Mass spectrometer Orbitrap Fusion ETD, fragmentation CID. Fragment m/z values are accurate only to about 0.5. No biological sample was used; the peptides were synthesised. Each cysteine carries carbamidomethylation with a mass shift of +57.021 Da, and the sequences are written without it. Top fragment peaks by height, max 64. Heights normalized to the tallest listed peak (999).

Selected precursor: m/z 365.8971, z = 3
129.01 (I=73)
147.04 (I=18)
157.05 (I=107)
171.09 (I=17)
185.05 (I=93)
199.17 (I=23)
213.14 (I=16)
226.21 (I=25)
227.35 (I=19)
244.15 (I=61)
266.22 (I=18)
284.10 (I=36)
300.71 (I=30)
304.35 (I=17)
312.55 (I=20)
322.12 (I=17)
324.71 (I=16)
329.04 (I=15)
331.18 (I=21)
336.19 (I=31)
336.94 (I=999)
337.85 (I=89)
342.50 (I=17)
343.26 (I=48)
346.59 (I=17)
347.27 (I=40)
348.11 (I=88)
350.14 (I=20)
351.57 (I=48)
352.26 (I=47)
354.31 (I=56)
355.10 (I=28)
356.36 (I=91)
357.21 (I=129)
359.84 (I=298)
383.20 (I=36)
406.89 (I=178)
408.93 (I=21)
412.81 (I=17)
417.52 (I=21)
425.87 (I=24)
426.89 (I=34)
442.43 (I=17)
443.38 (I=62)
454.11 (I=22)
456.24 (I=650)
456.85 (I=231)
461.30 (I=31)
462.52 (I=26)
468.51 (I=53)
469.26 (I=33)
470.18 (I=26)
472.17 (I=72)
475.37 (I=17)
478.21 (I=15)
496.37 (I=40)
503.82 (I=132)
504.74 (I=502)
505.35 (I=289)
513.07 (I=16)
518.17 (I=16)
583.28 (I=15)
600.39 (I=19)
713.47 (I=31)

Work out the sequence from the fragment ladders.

The precursor ion at m/z 365.8971 carries charge 3+, so its neutral mass is 1094.669 Da.

The y ions, taken from the C-terminus, build up from water plus a proton (19.018):
y2 244.15: +225.13 = tentatively K/Q + P, order unknown
y3 343.26: +99.11 = V
y4 472.17: +128.91 = E
y5 600.39: +128.22 = K/Q
y6 713.47: +113.08 = L/I
From the last y ion to the intact peptide (MH+): 382.21 = an unresolved gap

Series: b; read from: N-terminus; start: a proton (1.007):
b2 185.05: +184.04 = tentatively A + L/I, or P + S, order unknown
b3 284.10: +99.05 = V
b4 383.20: +99.10 = V

The steps fix <184.04>VVL(K/Q)EV<225.13>, where a mass stands for residues that they leave open. Any L could be I.

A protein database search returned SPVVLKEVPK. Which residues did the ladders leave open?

184.04 Da is SP, whose residues add up to 184.085.
225.13 Da is PK, whose residues add up to 225.148.
Whole peptide: calculated 1094.670 Da, measured 1094.669.

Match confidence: 99%
Peak annotations: a2 at 157.05, b2 at 185.05, y2 at 244.15, b3 at 284.10, y5^2+ at 300.71, y9^3+ at 336.94, y3 at 343.26, y6^2+ at 357.21, p-H2O^3+ at 359.84, b4 at 383.20, y7^2+ at 406.89, b8^2+ at 426.89, y8^2+ at 456.24, y4 at 472.17, y9^2+ at 504.74, y5 at 600.39, y6 at 713.47